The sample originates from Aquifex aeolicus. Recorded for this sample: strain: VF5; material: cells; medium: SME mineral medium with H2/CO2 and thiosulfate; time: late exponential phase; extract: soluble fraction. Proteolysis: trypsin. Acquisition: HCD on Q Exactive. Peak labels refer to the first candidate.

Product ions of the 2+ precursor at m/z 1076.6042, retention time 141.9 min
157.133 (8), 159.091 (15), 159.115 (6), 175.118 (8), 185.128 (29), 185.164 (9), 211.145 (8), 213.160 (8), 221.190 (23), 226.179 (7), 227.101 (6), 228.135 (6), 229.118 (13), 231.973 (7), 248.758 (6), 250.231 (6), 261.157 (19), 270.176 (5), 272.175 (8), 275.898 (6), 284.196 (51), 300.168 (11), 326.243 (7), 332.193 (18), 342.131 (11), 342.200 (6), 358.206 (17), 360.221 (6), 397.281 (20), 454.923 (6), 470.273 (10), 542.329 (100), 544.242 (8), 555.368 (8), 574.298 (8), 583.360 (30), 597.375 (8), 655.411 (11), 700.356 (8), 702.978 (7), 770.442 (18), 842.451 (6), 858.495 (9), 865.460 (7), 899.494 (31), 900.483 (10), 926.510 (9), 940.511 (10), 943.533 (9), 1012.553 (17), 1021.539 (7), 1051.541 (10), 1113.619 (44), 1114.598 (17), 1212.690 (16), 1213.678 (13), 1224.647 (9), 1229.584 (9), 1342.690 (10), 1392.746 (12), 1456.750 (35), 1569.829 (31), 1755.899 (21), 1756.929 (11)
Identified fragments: {"y3": 261.16, "y4": 332.19, "y6": 542.33, "y7": 655.41, "y8": 770.44, "y9": 899.49, "y10": 1012.55, "y11": 1113.62, "y12": 1212.69, "y14": 1456.75, "y15": 1569.83, "y16": 1755.90, "b2": 185.13, "b3": 284.20, "b4": 397.28, "b5": 583.36, "b8": 940.51, "a2": 157.13, "a5": 555.37, "internal-LV-CO": 185.16, "internal-IP": 211.15, "internal-LV": 213.16, "internal-LD": 229.12, "internal-LW-CO": 272.18, "internal-LW": 300.17, "internal-LVL": 326.24, "internal-WLDE": 544.24, "immonium W": 159.09}
Matches: {"ALVLWLDEVTIEDIPIAGGK": 0.90}
Modified residues: none
Precursor error: +5.2 ppm
Explained intensity: 65%
Bond coverage: 14 of 19
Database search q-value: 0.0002
Organism: Aquifex aeolicus